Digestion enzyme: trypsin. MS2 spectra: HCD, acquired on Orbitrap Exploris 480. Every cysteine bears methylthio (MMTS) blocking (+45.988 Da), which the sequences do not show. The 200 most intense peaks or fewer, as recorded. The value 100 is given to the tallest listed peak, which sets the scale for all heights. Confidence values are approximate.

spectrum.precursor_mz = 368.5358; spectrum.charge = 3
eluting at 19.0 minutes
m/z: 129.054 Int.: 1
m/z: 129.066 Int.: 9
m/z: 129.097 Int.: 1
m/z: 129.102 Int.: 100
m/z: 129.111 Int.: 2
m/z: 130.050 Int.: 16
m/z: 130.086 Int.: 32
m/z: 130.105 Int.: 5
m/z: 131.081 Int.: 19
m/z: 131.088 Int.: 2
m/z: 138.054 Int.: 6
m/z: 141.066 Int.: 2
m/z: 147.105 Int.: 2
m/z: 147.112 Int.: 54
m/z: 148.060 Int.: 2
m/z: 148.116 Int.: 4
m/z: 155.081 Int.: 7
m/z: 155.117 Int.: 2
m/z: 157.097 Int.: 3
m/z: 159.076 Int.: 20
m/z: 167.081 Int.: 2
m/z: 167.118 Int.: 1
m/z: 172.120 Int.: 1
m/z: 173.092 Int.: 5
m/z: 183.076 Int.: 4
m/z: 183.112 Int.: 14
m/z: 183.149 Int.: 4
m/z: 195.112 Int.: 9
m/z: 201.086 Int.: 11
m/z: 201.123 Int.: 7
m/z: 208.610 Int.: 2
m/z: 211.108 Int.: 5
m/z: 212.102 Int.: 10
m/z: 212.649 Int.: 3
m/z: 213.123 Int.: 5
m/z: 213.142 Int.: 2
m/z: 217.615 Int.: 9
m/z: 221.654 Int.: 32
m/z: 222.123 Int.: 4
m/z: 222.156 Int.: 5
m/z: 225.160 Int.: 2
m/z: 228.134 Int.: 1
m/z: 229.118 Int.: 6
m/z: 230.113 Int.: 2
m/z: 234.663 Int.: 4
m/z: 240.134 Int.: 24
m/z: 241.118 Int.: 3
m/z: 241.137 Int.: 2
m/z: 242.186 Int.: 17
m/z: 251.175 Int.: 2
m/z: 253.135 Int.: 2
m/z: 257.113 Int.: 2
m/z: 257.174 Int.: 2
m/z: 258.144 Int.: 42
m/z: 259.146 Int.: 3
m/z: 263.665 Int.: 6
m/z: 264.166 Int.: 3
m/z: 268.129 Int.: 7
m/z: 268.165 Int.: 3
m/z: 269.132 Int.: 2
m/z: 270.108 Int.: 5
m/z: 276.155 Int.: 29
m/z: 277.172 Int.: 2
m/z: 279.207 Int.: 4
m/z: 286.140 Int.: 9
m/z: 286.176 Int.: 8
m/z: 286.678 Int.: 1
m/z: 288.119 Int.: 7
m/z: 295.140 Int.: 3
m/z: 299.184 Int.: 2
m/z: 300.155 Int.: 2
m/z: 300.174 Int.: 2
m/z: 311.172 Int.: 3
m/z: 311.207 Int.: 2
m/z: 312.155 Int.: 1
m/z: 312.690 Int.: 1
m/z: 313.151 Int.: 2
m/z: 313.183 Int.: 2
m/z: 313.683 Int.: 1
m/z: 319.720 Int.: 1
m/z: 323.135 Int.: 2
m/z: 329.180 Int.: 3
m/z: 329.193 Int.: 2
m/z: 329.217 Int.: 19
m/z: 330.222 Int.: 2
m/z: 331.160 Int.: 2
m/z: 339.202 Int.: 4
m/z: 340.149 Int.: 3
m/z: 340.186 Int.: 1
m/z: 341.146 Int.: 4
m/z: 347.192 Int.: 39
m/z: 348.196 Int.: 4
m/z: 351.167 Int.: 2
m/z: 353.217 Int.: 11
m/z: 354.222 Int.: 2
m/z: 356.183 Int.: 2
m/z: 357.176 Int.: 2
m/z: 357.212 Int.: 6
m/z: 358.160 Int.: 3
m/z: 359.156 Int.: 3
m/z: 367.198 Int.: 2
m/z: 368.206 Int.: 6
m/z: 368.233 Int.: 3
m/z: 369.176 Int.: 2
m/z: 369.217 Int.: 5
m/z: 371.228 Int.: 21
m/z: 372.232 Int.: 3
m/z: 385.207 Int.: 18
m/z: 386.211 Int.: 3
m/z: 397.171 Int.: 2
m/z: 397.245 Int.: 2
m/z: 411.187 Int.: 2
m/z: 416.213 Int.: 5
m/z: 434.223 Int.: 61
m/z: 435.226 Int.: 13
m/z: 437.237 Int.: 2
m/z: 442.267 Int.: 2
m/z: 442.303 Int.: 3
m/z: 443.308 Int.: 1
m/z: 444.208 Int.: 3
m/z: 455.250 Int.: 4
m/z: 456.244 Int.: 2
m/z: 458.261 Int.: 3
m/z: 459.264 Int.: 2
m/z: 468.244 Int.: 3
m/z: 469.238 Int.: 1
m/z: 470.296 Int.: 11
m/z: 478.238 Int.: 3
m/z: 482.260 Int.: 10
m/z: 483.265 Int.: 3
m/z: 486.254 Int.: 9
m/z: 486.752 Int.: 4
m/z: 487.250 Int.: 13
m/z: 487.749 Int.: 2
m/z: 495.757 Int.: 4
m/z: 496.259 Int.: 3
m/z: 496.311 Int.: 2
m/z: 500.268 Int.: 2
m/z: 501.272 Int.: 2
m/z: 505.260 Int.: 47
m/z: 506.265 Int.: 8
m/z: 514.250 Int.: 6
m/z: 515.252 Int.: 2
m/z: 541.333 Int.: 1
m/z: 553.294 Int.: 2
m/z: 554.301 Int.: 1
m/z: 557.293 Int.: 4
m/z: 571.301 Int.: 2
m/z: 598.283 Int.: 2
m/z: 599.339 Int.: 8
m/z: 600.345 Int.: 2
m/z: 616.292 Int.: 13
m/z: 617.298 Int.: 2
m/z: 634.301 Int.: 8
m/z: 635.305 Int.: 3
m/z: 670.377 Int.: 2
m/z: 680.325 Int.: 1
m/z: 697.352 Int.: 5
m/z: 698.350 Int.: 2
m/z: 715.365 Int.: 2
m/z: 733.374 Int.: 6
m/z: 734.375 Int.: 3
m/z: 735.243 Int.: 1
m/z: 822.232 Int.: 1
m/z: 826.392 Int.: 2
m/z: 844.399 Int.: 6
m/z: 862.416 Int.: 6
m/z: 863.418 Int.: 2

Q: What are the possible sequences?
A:
1. LKEVEASAEK | very high

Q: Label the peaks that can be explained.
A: 129.102 y1-H2O, 130.086 y1-NH3, 131.081 internal-AS-CO, 131.088 y1-NH3 13C, 141.066 internal-AS-H2O, 147.112 y1, 148.116 y1 13C, 159.076 internal-AS, 173.092 internal-EA-CO, 183.076 internal-EA-H2O, 201.086 internal-EA, 201.123 internal-EV-CO, 208.610 y4-H2O²⁺, 211.108 internal-EV-H2O, 212.102 internal-ASA-H2O, 217.615 y4²⁺, 225.160 b2-NH3, 229.118 internal-EV, 230.113 internal-ASA, 242.186 b2, 253.135 y5²⁺, 258.144 y2-H2O, 259.146 y2-H2O 13C, 270.108 internal-EAS-H2O, 276.155 y2, 288.119 internal-EAS, 300.155 internal-VEA, 300.174 b5²⁺, 329.180 y3-H2O, 339.202 internal-KEV-H2O, 340.149 internal-EVE-H2O, 347.192 y3, 348.196 y3 13C, 353.217 b3-H2O, 354.222 b3-H2O 13C, 357.212 internal-KEV, 358.160 internal-EVE, 359.156 internal-EASA, 371.228 b3, 372.232 b3 13C, 416.213 y4-H2O, 434.223 y4, 435.226 y4 13C, 442.303 a4, 443.308 a4 13C, 470.296 b4, 486.254 internal-KEVE, 487.250 y5-H2O, 495.757 y9²⁺, 496.259 y9²⁺ 13C, 505.260 y5, 506.265 y5 13C, 599.339 b5, 600.345 b5 13C, 616.292 y6-H2O, 617.298 y6-H2O 13C, 634.301 y6, 635.305 y6 13C, 670.377 b6, 715.365 y7-H2O, 733.374 y7, 734.375 y7 13C, 844.399 y8-H2O, 862.416 y8, 863.418 y8 13C

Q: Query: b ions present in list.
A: b2, b3, b4, b5 and b6.

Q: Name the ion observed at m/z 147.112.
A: The signal at m/z 147.112 is annotated y1: the last residue (K), charge 1+.

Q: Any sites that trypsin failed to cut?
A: The sequence shows 1: after K2.

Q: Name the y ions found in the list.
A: y1, y2, y3, y4, y5, y6, y7, y8 and y9.